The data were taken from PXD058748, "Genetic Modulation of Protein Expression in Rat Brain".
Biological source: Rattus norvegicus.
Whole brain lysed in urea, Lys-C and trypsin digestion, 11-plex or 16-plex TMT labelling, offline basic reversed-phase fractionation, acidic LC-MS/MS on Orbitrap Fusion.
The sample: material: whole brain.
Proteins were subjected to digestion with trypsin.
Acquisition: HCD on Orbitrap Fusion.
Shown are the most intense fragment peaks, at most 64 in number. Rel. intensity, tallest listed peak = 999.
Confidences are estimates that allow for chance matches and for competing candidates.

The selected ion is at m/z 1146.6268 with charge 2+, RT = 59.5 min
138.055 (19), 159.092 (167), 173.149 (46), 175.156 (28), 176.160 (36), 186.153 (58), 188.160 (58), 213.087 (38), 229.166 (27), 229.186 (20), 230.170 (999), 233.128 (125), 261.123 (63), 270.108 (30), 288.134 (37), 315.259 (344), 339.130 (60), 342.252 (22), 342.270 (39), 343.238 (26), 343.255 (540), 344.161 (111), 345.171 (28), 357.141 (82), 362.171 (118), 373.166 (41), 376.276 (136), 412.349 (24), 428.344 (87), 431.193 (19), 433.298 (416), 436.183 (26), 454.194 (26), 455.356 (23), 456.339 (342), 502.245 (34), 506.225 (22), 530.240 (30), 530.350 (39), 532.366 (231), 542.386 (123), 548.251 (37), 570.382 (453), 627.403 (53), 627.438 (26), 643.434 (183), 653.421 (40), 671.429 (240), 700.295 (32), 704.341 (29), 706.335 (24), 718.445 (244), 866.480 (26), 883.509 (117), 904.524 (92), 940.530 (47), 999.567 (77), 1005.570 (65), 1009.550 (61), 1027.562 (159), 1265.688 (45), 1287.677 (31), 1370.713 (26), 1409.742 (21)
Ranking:
* (tmt)-LLNTPDGSPYTWWVGK(tmt)	confident
Mods: a TMT 6/10/11-plex tag on the N-terminus and a TMT 6/10/11-plex tag on K16; Chemical formula: C103[13C]8H164N22[15N]2O28; Precursor mass error: +1.5 ppm; Explained intensity: 88%; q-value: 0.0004; From protein: Contactin associated protein 2 (Cntnap2, A0A8I6GH02); Position in protein: 695-710; Taxon: Rattus norvegicus
What each peak is: 159.092 = W immonium, 213.087 = internal PD, 230.170 = whole tag, 233.128 = internal PY-CO, 261.123 = internal PY, 270.108 = internal PDG, 288.134 = internal TW, 315.259 = a1, 343.255 = b1, 344.161 = internal PYT-H2O, 345.171 = internal WW-CO, 357.141 = internal PDGS, 362.171 = internal PYT, 373.166 = internal WW, 376.276 = y1, 428.344 = a2, 433.298 = y2, 454.194 = internal PDGSP, 456.339 = b2, 532.366 = y3, 542.386 = a3, 548.251 = internal PYTW, 570.382 = b3, 643.434 = a4, 653.421 = b4-H2O, 671.429 = b4, 718.445 = y4, 866.480 = b6-NH3, 883.509 = b6, 904.524 = y5, 940.530 = b7, 999.567 = a8, 1005.570 = y6, 1009.550 = b8-H2O, 1027.562 = b8, 1265.688 = y8, 1287.677 = b10, 1370.713 = b11-H2O, 1409.742 = y10